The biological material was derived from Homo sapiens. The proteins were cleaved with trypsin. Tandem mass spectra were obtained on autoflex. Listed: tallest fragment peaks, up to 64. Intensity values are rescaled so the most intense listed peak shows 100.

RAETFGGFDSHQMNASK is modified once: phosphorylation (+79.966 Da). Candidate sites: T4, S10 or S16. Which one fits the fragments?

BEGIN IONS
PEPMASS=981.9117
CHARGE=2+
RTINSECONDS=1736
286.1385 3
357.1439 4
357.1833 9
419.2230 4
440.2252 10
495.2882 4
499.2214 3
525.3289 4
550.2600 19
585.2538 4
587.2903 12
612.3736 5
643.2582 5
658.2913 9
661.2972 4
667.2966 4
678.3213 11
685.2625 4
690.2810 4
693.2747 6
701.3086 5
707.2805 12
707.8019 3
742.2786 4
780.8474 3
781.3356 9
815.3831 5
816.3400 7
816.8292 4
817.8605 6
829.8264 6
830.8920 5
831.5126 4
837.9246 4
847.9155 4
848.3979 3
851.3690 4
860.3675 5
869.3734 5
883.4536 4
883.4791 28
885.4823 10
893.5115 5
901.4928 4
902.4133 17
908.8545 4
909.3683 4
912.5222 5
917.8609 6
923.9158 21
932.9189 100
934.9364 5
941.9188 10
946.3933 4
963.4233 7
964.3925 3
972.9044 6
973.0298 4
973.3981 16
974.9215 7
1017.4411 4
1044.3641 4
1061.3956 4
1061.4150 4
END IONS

Site: T4. Peptide: RAET(ph)FGGFDSHQMNASK. Take b6 at 742.2786, y8 at 902.4133 and y9 at 1017.4411: this evidence fits T4 and not S10. Placement on T4 fits y5 at 550.2600, b12²⁺ at 707.2805 and y8 at 902.4133; placement on S16 does not.

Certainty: near certain, 99%
Annotation: prec-H3PO4²⁺ 932.9189, y5 550.2600, y8 902.4133, prec-NH3²⁺ 973.3981, b5-H3PO4 587.2903, b12²⁺ 707.2805, y6 678.3213, b4-H3PO4 440.2252, b12-H3PO4²⁺ 658.2913, b3 357.1833, b9-H3PO4 963.4233, b15-H3PO4²⁺ 816.3400, b14²⁺ 829.8264, prec-H2O²⁺ 972.9044, y7 815.3831, b11²⁺ 643.2582, b6 742.2786, b16²⁺ 908.8545, y9 1017.4411, y4 419.2230, y6-NH3 661.2972, b5 685.2625, b9 1061.4150, b8 946.3933, b9-NH3 1044.3641, b14-H3PO4²⁺ 780.8474, b8-H3PO4 848.3979